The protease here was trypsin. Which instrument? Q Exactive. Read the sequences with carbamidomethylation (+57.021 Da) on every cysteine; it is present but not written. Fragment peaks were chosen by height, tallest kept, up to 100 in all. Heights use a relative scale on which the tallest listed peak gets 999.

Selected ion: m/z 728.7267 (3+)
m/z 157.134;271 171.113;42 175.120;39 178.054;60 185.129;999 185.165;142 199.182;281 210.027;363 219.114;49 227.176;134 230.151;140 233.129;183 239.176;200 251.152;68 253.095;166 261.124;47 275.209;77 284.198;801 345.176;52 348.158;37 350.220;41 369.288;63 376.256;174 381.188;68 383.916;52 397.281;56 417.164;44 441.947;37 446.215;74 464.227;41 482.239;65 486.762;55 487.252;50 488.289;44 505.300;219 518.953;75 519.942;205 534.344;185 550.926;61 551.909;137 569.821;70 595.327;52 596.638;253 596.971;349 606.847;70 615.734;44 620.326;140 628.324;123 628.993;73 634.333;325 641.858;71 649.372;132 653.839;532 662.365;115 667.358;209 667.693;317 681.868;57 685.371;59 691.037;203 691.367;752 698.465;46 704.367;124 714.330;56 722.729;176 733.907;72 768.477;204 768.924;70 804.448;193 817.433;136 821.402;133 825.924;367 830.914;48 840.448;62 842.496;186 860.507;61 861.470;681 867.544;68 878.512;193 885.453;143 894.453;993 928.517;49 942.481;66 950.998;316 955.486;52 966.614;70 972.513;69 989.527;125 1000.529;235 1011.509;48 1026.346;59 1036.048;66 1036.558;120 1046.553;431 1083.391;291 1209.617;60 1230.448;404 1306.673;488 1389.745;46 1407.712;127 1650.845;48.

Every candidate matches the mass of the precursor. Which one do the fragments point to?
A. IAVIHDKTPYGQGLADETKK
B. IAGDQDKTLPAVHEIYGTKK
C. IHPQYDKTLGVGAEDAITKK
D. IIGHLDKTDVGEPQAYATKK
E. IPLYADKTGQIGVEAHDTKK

A
Series b and y, matched ions: 31 for A, 7 for B, 6 for C, 16 for D and 4 for E.

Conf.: 99%
Assigned peaks: 157.134 [a2], 171.113 [internal AV], 185.129 [b2], 230.151 [internal KT], 233.129 [internal PY-28], 251.152 [internal IH], 253.095 [internal HD], 261.124 [internal PY], 275.209 [y2], 284.198 [b3], 345.176 [internal DKT], 350.220 [internal VIH], 369.288 [a4], 376.256 [y3], 381.188 [internal HDK], 397.281 [b4], 417.164 [internal ADET], 482.239 [internal HDKT], 486.762 [y9-17^2], 488.289 [b9^2], 505.300 [y4], 534.344 [b5], 569.821 [b10^2], 620.326 [y5], 634.333 [y17^3], 649.372 [b6], 653.839 [y12^2], 662.365 [b12^2], 667.358 [y18^3], 667.693 [y18^3 iso1], 681.868 [b13-18^2], 691.037 [y19^3], 691.367 [y6], 704.367 [y13^2], 722.729 [parent-18^3], 804.448 [y7], 825.924 [y15^2], 840.448 [b16^2], 860.507 [b8-18], 861.470 [y8], 878.512 [b8], 885.453 [y16-18^2], 894.453 [y16^2], 942.481 [y17-17^2], 950.998 [y17^2], 955.486 [b18^2], 972.513 [y9-17], 989.527 [y9], 1000.529 [y18^2], 1036.048 [y19^2], 1036.558 [y19^2 iso1], 1046.553 [y10], 1209.617 [y11], 1306.673 [y12], 1407.712 [y13], 1650.845 [y15]